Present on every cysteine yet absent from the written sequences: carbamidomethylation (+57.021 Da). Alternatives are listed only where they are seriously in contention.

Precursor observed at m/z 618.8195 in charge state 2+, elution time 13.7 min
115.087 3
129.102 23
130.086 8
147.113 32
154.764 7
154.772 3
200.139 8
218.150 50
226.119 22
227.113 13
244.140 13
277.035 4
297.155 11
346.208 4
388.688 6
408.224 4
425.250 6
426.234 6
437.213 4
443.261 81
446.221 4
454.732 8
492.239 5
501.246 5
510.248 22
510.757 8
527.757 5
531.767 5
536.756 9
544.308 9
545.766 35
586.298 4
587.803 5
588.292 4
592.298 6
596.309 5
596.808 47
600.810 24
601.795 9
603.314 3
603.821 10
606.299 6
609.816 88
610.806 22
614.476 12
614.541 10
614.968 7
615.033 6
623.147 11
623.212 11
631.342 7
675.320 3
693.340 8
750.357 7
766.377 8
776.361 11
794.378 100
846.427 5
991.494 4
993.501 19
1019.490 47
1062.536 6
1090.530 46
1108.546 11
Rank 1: SRFGGTSTPQAK
Est. probability: 99%
Competing matches: nothing close
Modifications: none
Calculated monoisotopic mass: 1235.6258 Da
Precursor mass error: -1.1 ppm
Bonds covered: 8 of 11
Neutral mass: 1235.624 Da
Fragment assignments:
129.102: y1-H2O
130.086: y1-NH3
147.113: y1
200.139: y2-H2O
218.150: y2
226.119: internal-PQ
227.113: b2-NH3
244.140: b2
297.155: internal-PQA
346.208: y3
388.688: b8-H2O++
425.250: y4-H2O
426.234: y4-NH3
437.213: b9-H2O++
443.261: y4
446.221: b9++
501.246: b10-H2O++
510.248: b10++
536.756: b11-H2O++
544.308: y5
545.766: b11++
588.292: b6-H2O
606.299: b6
609.816: precursor-H2O++
631.342: y6
675.320: b7-H2O
776.361: b8-H2O
794.378: b8
846.427: y9
991.494: a10
993.501: y10
1019.490: b10
1062.536: a11
1090.530: b11

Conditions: Conditions of this sample: run type: standard. Ion dissociation was performed by HCD. The peptides are synthetic standards.